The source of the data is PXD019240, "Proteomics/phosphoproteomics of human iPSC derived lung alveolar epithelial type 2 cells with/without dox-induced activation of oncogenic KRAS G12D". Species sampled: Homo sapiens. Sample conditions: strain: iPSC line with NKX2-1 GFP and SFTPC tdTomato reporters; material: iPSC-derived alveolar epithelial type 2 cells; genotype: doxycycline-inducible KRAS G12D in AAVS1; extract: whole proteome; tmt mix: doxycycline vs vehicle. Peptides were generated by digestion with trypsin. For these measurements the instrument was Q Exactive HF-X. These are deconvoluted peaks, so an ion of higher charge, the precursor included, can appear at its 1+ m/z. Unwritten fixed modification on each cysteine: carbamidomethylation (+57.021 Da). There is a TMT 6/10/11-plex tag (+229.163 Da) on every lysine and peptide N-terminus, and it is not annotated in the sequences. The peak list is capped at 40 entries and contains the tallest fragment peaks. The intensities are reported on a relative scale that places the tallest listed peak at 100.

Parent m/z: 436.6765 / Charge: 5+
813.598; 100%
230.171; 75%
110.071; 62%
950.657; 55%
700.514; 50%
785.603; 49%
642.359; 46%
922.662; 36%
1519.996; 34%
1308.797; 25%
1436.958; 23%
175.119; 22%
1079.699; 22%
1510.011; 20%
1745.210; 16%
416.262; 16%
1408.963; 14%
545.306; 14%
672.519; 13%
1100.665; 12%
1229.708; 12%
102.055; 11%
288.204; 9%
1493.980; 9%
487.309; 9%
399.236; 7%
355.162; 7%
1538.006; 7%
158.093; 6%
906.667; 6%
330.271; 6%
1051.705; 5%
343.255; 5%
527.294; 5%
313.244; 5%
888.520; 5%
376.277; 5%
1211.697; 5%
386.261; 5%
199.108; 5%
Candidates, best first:
#1 LKLHEKTPEQLR (confidence 99%)
Modifications: only the fixed ones
Chemical formula: C90[13C]12H174N23[15N]3O25
Error: +0.2 ppm
Bonds covered: 11 of 11
From protein: Medium-chain acyl-CoA ligase ACSF2, mitochondrial (ACSF2, Q96CM8)
Taxon: Homo sapiens
Residues whose order the peaks leave open: none
Fragment ions: b3 (813.598); intact tag (230.171); immonium H (110.071); b4 (950.657); b2 (700.514); a3 (785.603); y5 (642.359); a4 (922.662); b7-H2O (1519.996); b6 (1436.958); y1 (175.119); b5 (1079.699); a7 (1510.011); y3 (416.262); a6 (1408.963); y4 (545.306); a2 (672.519); y7 (1100.665); y8 (1229.708); immonium E (102.055); y2 (288.204); internal EK (487.309); y3-NH3 (399.236); internal PEQ (355.162); b7 (1538.006); y1-NH3 (158.093); a5 (1051.705); b1 (343.255); y4-H2O (527.294); y8-H2O (1211.697); internal TP (199.108)